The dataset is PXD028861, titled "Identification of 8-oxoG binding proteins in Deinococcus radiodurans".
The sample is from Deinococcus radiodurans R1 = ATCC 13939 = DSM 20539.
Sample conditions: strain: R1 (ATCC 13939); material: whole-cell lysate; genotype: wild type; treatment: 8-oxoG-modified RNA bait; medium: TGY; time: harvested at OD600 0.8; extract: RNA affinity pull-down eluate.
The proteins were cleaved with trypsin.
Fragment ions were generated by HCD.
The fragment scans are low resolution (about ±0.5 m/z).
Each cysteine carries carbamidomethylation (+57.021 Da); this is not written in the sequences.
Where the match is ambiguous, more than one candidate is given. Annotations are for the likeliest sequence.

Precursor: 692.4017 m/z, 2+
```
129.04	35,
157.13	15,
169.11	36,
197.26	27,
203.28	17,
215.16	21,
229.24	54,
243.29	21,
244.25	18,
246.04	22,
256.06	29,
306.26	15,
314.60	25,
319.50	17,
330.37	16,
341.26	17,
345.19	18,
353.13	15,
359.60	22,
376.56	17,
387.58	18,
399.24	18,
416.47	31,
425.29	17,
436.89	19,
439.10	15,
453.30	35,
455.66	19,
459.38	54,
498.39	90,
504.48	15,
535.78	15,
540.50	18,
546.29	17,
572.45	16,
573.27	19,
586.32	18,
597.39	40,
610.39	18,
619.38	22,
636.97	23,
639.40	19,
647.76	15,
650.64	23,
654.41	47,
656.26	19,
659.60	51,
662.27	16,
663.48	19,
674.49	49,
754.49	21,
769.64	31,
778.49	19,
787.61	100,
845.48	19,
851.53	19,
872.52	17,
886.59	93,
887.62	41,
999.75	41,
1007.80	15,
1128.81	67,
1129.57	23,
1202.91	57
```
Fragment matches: 246.04 (y2+) | 345.19 (y3+) | 459.38 (y5+) | 572.45 (y6+) | 659.60 (y7+) | 330.37 (y7++) | 787.61 (y8+) | 886.59 (y9+) | 999.75 (y10+) | 1128.81 (y11+) | 157.13 (b2+) | 256.06 (b3+) | 498.39 (b5+) | 597.39 (b6+) | 129.04 (a2+) | 887.62 (y9+ 13C)
Possible identities:
1) GVVELVQSLGGVAR: very high, 99%
Modified residues: none
Elemental formula: C60H106N18O19
Calculated monoisotopic mass: 1382.7882 Da
Error: +0.5 ppm
Matched intensity: 40%
Cleavages seen: 10 of 13
Residues the ladder does not order: G1-V2, A13-R14